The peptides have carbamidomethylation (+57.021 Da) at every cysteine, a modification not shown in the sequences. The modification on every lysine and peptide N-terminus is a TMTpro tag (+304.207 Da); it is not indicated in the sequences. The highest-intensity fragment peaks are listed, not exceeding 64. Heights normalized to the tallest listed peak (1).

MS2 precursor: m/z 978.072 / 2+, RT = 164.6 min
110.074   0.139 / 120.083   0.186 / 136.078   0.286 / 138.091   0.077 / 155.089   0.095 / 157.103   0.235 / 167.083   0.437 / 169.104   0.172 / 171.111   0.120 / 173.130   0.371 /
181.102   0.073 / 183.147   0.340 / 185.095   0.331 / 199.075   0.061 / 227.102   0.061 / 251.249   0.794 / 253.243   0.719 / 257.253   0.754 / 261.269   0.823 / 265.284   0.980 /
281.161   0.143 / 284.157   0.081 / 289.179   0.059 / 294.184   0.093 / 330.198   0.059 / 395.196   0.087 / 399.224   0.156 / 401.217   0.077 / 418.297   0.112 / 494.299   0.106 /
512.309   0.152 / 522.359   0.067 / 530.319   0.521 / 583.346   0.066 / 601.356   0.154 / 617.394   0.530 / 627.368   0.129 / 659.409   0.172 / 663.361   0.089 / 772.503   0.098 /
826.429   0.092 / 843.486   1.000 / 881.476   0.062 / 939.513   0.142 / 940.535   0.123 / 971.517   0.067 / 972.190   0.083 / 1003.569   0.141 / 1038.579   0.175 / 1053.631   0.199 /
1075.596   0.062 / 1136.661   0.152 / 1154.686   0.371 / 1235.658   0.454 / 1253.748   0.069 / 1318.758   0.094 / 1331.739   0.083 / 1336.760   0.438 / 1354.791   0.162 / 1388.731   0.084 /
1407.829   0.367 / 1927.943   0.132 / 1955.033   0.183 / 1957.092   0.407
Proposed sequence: IAGAPEPLTVTAPSLTI 99%
Intensity explained: 31%
Cleavages seen: 9 of 16
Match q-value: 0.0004
Measured neutral mass: 1954.129 Da
Residues whose order the peaks leave open: A2-A4, P5-E6, P13-I17
Ion assignments: [(843.49, "b6"), (617.39, "b4"), (530.32, "y5"), (1336.76, "b11-H2O"), (1154.69, "b9"), (1407.83, "b12-H2O"), (1053.63, "b8"), (1354.79, "b11"), (399.22, "internal PSLT"), (601.36, "y6"), (512.31, "y5-H2O"), (1136.66, "b9-H2O"), (940.54, "b7"), (418.30, "b1"), (395.20, "internal APEP"), (1253.75, "b10"), (583.35, "y6-H2O")]

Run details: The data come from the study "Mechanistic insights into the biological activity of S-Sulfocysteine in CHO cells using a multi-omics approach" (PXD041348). Source species: Cricetulus griseus. Recorded for this sample: run type: fraction series; strain: CHO-K1 GS; material: cells; extract: tryptic peptides, high pH reversed-phase fraction; fraction: fraction 3. For digestion, trypsin was used. Spectrometer: timsTOF Pro.